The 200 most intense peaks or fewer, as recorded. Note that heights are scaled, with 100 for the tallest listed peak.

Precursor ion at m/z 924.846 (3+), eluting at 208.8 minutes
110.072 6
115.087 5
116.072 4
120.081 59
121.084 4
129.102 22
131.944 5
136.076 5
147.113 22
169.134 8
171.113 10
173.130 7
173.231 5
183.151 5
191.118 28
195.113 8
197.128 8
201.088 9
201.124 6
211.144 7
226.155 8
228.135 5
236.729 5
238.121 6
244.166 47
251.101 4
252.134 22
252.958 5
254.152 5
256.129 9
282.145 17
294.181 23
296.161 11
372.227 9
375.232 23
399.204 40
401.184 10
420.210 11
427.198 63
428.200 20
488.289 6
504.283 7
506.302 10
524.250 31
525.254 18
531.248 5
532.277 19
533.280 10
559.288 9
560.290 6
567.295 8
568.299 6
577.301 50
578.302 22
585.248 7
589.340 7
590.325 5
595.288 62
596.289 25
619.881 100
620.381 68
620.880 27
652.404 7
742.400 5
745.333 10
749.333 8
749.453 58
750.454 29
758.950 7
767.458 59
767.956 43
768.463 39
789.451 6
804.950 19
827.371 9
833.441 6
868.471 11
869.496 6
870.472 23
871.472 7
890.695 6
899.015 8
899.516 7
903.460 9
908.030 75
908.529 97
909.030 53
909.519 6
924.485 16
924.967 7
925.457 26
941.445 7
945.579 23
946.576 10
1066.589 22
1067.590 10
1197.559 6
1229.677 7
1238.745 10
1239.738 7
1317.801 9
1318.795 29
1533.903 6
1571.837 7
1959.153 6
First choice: [Gln->pyro-Glu]-QPAFPASYIPPSPPTPPVPVPPPTLPK
Estimated probability: 0.90
Modifications: cyclisation to pyroglutamate on the N-terminus
Chemical formula: C136H202N28O34
Monoisotopic mass: 2771.4938 Da
Intensity explained: 76%
Bond coverage: 11 of 26
Protein match: Ras-associated and pleckstrin homology domains-containing protein 1 (RAPH1, Q70E73)
Observed mass: 2771.516 Da
Stretches of unproven order: Q1-F4, S7-I9, P10-S12, P13-T15, P16-V18, P19-V20, P22-L25
Ions assigned:
120.081	imm F
121.084	imm F isotope
129.102	y1-H2O
136.076	imm Y
147.113	y1
169.134	int PV-CO
183.151	int IP-CO
195.113	int PP
197.128	int PV
211.144	int IP
226.155	y2-H2O
238.121	int PAS-H2O
244.166	y2
251.101	int SY
252.134	a3
256.129	int PAS
282.145	int PPS
294.181	int PPV
296.161	int PPT
375.232	y7 2+
399.204	a4
427.198	b4
428.200	b4 isotope
488.289	int PVPPP
506.302	int PPPTL
524.250	b5
525.254	b5 isotope
532.277	int PASYI
533.280	int PASYI isotope
567.295	a6
568.299	a6 isotope
577.301	int PPSPPT
578.302	int PPSPPT isotope
595.288	b6
596.289	b6 isotope
619.881	y12 2+
620.381	y12 2+ isotope
620.880	y12 2+ 2nd isotope
652.404	y6
749.453	y7
750.454	y7 isotope
758.950	y15-NH3 2+
767.458	y15 2+
767.956	y15 2+ isotope
768.463	y15 2+ 2nd isotope
827.371	b8-H2O
899.015	y18-H2O 2+
899.516	y18-H2O 2+ isotope
908.030	y18 2+
908.529	y18 2+ isotope
909.030	y18 2+ 2nd isotope
941.445	b9-NH3
945.579	y9
946.576	y9 isotope
1238.745	y12
1239.738	y12 isotope
1533.903	y15

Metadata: Material from Homo sapiens was analysed. Sample details: method: Q Exactive, LC-MS/MS. The protein sample was treated with trypsin for digestion. Spectra were acquired by HCD fragmentation.